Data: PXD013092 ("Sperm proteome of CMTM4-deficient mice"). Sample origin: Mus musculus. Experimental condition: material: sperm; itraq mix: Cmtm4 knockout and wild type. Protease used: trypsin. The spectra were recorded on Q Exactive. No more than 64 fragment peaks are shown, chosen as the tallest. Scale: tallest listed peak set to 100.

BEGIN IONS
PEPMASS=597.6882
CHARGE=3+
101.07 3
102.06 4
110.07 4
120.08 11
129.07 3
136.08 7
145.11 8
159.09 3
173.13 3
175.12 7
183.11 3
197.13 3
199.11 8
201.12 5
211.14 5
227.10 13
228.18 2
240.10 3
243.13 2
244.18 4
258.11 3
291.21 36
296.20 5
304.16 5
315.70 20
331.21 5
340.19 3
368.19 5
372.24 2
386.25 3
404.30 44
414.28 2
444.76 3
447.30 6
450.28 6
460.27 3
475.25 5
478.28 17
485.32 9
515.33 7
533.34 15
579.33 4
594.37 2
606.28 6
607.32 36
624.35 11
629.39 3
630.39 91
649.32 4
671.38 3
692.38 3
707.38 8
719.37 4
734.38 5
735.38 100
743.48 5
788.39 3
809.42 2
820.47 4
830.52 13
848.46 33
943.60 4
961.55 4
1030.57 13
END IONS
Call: [iTRAQ4plex]-VSFEQILSLPELK[iTRAQ4plex]
Probability: 99%
Close rivals: nothing close
Modified residues: an iTRAQ 4-plex tag on the N-terminus and an iTRAQ 4-plex tag on K13
Mass error: -0.3 ppm
Share of listed intensity explained: 82%
Cleavages seen: 12 of 12
Protein match: Calcium and integrin-binding protein 1 (Cib1, Q9Z0F4)
Precursor neutral mass: 1790.043 Da
Matched peaks:
101.07	imm. Q
102.06	imm. E
120.08	imm. F
145.11	tag ion
173.13	int(LS-CO)
183.11	int(LS-H2O)
199.11	int(PE-CO)
201.12	int(LS)
211.14	int(LP)
227.10	int(PE)
240.10	int(EQ-H2O)
243.13	int(EL)
244.18	b1
258.11	int(EQ)
291.21	y1
315.70	y4^2
331.21	b2
340.19	int(LPE)
372.24	y5^2
404.30	y2
450.28	a3
460.27	b3-H2O
478.28	b3
515.33	y3-H2O
533.34	y3
579.33	a4
607.32	b4
630.39	y4
707.38	a5
735.38	b5
743.48	y5
820.47	a6
830.52	y6
848.46	b6
943.60	y7
961.55	b7
1030.57	b8-H2O